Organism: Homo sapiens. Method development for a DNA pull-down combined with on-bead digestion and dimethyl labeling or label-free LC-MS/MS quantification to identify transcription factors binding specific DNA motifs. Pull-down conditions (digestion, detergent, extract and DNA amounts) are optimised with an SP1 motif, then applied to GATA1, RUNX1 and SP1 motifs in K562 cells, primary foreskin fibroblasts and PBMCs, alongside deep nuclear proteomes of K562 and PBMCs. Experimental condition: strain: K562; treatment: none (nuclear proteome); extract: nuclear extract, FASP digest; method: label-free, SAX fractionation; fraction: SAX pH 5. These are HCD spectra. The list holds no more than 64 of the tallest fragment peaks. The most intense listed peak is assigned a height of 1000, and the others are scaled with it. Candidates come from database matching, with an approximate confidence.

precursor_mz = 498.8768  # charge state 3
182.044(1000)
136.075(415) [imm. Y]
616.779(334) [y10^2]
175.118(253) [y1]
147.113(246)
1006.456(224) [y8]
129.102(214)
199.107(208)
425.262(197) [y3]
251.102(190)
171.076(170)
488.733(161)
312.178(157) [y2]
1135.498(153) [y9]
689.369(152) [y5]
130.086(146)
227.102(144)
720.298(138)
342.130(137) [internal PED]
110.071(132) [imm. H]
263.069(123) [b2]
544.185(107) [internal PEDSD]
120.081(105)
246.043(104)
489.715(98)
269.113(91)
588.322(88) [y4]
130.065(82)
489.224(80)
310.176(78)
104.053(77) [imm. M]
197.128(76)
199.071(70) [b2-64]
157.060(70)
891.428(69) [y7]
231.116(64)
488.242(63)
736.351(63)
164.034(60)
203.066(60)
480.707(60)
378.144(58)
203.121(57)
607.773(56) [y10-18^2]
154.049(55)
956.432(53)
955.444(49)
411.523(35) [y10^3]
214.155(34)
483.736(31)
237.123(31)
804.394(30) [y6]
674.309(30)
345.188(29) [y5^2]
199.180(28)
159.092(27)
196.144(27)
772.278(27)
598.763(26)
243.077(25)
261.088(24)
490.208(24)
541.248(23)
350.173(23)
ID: DM(+15.99)PEDSDTYLHR
Match probability: 0.99
PTMs: oxidation on M2
Calculated monoisotopic mass: 1493.6093 Da
Precursor error: -0.5 ppm
Bonds covered: 10 of 11
Precursor neutral mass: 1493.609 Da
Residues whose order the peaks leave open: D1-M2